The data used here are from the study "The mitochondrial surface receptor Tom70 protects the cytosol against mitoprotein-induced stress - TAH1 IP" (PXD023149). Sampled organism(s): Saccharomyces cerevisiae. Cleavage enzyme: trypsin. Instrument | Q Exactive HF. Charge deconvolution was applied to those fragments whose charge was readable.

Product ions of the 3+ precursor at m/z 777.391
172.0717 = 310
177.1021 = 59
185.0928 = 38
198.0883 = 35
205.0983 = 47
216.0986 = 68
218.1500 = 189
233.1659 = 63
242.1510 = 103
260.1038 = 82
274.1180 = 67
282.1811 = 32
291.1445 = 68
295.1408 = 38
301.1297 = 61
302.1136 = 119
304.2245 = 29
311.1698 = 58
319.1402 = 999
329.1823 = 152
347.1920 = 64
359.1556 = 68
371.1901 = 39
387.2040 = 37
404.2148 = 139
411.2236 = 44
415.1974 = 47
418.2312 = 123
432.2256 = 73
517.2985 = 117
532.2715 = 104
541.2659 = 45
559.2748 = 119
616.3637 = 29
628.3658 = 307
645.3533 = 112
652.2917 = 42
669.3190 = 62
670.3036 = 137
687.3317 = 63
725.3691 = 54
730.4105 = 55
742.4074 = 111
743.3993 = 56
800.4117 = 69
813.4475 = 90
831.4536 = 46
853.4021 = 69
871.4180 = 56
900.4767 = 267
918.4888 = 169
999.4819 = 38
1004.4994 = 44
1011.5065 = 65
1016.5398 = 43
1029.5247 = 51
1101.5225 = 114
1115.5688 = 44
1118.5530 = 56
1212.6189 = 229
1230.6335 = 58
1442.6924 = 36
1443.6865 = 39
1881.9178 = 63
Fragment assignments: none made
Top hit: none found